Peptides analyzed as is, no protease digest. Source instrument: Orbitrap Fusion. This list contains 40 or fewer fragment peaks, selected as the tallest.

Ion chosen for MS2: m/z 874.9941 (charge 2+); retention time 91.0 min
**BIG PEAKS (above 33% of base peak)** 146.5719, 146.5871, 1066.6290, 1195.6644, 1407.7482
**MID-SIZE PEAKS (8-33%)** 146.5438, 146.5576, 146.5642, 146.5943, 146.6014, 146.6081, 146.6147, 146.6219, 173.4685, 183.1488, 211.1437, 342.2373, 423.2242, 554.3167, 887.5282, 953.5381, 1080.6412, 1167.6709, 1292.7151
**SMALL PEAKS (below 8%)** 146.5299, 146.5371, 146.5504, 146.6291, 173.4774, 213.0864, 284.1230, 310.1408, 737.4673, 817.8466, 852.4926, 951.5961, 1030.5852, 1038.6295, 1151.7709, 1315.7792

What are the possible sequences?
DPAVIRSLTLEPDPII
Reliability: 0.99

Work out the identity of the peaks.
| m/z | ion |
|---|---|
| 183.1488 | internal PI-CO |
| 211.1437 | internal PI |
| 213.0864 | b2 |
| 284.1230 | b3 |
| 310.1408 | internal PDP |
| 342.2373 | y3 |
| 423.2242 | internal PDPI |
| 554.3167 | y5 |
| 852.4926 | b8 |
| 953.5381 | b9 |
| 1038.6295 | a10 |
| 1066.6290 | b10 |
| 1167.6709 | a11 |
| 1195.6644 | b11 |
| 1292.7151 | b12 |
| 1407.7482 | b13 |

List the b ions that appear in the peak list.
b2, b3, b8, b9, b10, b11, b12 and b13.

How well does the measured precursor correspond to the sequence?
The expected m/z is 874.9933, making the error +0.9 ppm.

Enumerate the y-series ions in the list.
y3 and y5.

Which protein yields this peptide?
Ganglioside GM2 activator (GM2A, P17900), residues 44 to 59.